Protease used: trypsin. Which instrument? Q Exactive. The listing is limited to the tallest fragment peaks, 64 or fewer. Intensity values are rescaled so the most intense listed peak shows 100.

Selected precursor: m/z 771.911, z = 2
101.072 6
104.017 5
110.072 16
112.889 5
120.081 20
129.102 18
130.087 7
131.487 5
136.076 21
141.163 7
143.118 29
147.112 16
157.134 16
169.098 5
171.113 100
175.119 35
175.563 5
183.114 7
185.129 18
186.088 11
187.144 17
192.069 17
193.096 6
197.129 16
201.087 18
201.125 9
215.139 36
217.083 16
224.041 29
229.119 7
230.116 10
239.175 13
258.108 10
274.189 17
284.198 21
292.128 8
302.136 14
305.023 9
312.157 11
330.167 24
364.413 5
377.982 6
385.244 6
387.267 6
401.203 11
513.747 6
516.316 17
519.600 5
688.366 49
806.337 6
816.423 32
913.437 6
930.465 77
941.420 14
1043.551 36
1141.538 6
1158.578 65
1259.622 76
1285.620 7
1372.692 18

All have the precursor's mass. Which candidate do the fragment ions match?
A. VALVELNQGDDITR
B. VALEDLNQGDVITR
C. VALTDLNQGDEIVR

The answer is C. Ion matches (b and y): 5 for A, 5 for B and 14 for C.

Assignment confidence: almost certain
What each peak is:
171.113  b2+
930.465  y8+
1259.622  y11+
1158.578  y10+
688.366  y6+
215.139  internal LT
1043.551  y9+
175.119  y1+
816.423  y7+
143.118  a2+
330.167  internal LTD
284.198  b3+
1372.692  y12+
185.129  internal AL
516.316  y4+
187.144  internal LT-CO
274.189  y2+
197.129  internal LT-H2O
157.134  internal AL-CO
217.083  internal TD
312.157  internal LTD-H2O
401.203  internal ALTD
186.088  internal QG
201.125  internal DL-CO
229.119  internal DL
1141.538  y10-NH3+
387.267  y3+
101.072  imm Q
913.437  y8-NH3+
385.244  b4+